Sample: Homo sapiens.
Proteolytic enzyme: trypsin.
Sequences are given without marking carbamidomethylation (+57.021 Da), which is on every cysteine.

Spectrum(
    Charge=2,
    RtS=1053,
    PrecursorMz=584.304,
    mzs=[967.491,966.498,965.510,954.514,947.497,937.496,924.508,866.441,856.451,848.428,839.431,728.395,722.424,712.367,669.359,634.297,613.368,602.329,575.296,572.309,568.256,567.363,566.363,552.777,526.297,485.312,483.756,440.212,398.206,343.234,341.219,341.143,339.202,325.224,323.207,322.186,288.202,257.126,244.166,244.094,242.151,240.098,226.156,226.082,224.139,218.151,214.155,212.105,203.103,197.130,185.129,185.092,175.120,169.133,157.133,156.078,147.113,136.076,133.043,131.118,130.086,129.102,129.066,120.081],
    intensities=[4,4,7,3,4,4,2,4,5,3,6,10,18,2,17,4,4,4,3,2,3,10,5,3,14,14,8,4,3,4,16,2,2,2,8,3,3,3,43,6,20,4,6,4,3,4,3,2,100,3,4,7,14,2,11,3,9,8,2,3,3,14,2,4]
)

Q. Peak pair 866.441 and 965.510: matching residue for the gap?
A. The residue mass of valine (V) is 99.068, which matches the gap of 99.069.

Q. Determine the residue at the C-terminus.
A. S = serine.

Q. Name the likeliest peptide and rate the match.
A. ENPVKGSPGVPS
Certainty: near certain

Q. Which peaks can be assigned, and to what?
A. y2-H2O+ at 185.09; y2+ at 203.10; b2-H2O+ at 226.08; b2+ at 244.09; int(PVK) at 325.22; b3+ at 341.14; b4+ at 440.21; p-H2O++ at 575.30; b7+ at 712.37; y8+ at 728.40; b9-H2O+ at 848.43; b9+ at 866.44; y10+ at 924.51; b10-H2O+ at 947.50; b10+ at 965.51

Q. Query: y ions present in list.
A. y2, y8 and y10.

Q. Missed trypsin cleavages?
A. 1 in total, after K5.